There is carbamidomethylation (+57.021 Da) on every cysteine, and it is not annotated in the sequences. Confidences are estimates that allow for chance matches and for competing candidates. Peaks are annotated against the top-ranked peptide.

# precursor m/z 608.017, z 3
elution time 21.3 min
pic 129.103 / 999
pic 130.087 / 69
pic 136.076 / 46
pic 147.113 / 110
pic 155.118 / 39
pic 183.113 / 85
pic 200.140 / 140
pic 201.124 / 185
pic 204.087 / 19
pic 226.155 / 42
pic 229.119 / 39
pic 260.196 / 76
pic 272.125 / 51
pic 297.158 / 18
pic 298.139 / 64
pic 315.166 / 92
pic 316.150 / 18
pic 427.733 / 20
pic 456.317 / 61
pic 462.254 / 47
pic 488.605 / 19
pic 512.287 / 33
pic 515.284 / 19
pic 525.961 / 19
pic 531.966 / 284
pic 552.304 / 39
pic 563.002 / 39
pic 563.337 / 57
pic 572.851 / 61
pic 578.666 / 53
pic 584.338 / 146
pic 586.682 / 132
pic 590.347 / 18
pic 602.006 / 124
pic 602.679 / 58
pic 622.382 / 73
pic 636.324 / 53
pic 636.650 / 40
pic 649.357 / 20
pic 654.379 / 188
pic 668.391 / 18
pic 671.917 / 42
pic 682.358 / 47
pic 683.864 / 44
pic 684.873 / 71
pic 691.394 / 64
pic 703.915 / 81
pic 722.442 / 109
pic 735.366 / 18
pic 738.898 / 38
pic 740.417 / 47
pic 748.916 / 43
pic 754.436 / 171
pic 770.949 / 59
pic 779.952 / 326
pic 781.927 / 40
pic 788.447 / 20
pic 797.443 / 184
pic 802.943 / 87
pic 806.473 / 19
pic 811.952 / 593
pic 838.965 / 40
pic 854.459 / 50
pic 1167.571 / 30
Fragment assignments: y1 147.113 | y2 260.196 | y4 456.317 | y10 2+ 572.851 | y11 2+ 654.379 | y12 2+ 703.915 | y13 2+ 754.436 | y14 2+ 811.952 | y15 3+ 584.338 | b2 200.140 | b3 315.166 | b5 515.284 | b12 2+ 683.864 | b14 2+ 781.927 | y1-H2O 129.103 | y1-NH3 130.087 | y11-CH4SO 2+ 622.382 | y12-CH4SO 2+ 671.917 | y13-CH4SO 2+ 722.442 | y14-CH4SO 2+ 779.952 | y14-H2O 2+ 802.943 | b2-NH3 183.113 | b3-H2O 297.158 | b3-NH3 298.139 | parent-CH4SO 3+ 586.682 | parent-H2O 3+ 602.006 | int. DTV 316.150 | imm Y 136.076
Rank 1: AKDTVYTKGRVM(ox)PVLK
Confidence in the match: very strong, 99%
Runners-up: nothing close
Modifications: oxidation on M12
Monoisotopic mass: 1821.0182 Da
Protein match: Beta-casein (CSN2, P05814)
Organism: Homo sapiens
Residues whose order the peaks leave open: T7-M12, P13-V14

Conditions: Organism(s): Homo sapiens. Sample details: material: breast milk. Proteins were digested with trypsin. Ion dissociation was performed by HCD.